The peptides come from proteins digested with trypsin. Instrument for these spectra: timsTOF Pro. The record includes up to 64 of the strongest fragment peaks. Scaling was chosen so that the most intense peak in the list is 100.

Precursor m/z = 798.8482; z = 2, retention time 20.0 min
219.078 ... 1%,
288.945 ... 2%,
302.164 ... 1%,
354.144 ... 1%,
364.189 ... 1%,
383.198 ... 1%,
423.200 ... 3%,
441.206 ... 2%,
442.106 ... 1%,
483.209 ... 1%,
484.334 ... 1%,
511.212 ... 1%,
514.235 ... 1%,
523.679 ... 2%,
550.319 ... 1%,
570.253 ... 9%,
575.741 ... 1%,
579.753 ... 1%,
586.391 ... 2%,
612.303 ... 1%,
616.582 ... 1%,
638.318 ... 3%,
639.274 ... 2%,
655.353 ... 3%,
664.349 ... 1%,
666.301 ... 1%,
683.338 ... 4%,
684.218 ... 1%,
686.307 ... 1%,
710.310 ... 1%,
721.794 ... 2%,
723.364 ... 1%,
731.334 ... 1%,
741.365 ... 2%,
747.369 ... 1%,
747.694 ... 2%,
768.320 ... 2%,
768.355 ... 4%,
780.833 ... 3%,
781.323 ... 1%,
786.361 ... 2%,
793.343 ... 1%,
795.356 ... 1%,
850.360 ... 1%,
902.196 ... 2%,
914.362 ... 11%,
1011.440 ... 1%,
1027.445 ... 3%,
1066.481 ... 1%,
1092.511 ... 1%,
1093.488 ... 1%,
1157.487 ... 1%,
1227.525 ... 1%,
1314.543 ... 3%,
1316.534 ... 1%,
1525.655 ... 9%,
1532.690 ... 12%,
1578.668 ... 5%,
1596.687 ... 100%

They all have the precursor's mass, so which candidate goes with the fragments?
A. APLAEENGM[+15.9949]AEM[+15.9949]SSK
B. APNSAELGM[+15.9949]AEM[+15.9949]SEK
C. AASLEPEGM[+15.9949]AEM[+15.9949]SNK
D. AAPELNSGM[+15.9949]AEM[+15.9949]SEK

B, which is APNSAELGM[+15.9949]AEM[+15.9949]SEK. b and y ion matches: 1 for A, 9 for B, 1 for C and 5 for D.

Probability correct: 99%
Peak assignments:
639.274,y5
710.310,y6 +A
914.362,y8 +GM[+15.9949]
1027.445,y9 +L
1227.525,y11 +AE
1525.655,y14 +PNS
441.206,b5
570.253,b6 +E
683.338,b7 +L
793.343,y7-CH4SO
850.360,y8-CH4SO
423.200,b5-H2O
1596.687,prec
612.303,int. PNSAEL